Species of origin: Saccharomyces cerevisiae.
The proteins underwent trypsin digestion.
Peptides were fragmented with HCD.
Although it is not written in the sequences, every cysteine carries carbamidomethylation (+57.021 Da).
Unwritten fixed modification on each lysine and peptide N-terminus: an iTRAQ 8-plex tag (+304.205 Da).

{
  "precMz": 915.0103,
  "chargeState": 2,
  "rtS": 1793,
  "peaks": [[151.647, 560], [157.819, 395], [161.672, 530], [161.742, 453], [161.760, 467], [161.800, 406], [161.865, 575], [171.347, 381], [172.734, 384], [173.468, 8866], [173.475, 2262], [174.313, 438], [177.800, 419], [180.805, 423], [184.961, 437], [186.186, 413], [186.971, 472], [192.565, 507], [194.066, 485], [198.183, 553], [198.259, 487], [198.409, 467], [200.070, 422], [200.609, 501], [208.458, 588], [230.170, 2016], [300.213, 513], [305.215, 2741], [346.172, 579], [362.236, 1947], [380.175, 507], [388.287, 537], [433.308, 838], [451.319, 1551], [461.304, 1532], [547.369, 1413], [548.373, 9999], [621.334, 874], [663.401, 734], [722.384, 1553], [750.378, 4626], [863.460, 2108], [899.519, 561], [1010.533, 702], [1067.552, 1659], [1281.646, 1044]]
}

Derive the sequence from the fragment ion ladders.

The neutral mass of the precursor (m/z 915.0103, 2+) is 1828.006 Da.

Series: y; read from: C-terminus; start: water plus a proton (19.018):
y1 451.319: +432.301 = K(+304.21)
y2 548.373: +97.054 = P
y3 663.401: +115.028 = D
End of the y ladder to MH+: 1165.61 = residues not identified by this step

b ladder, read from the N-terminal end, beginning with a proton (1.007):
b1 362.236: +361.229 = G with the terminal +304.21
b2 461.304: +99.068 = V
b3 621.334: +160.030 = C(+57.02)
b4 750.378: +129.044 = E
b5 863.460: +113.082 = L/I
b6 1010.533: +147.073 = F
b7 1067.552: +57.019 = G
b9 1281.646: +214.094 = possibly D + V
From the last b ion to the whole peptide (MH+ - H2O): 529.36 = possibly K(+304.21) + P

Joining the ladders at b 1067.552 and y 663.401: 99.07 = V

Assigned peptide GVCEIFGVDPK, theoretical mass 1828.001 Da. The masses do not tell L from I, so that choice is not read from the ladders.

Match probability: 99%
Peaks accounted for: 548.373 -> y2 | 750.378 -> b4 | 305.215 -> whole tag | 863.460 -> b5 | 362.236 -> b1 | 1067.552 -> b7 | 722.384 -> a4 | 451.319 -> y1 | 461.304 -> b2 | 1281.646 -> b9 | 621.334 -> b3 | 433.308 -> a2 | 663.401 -> y3 | 1010.533 -> b6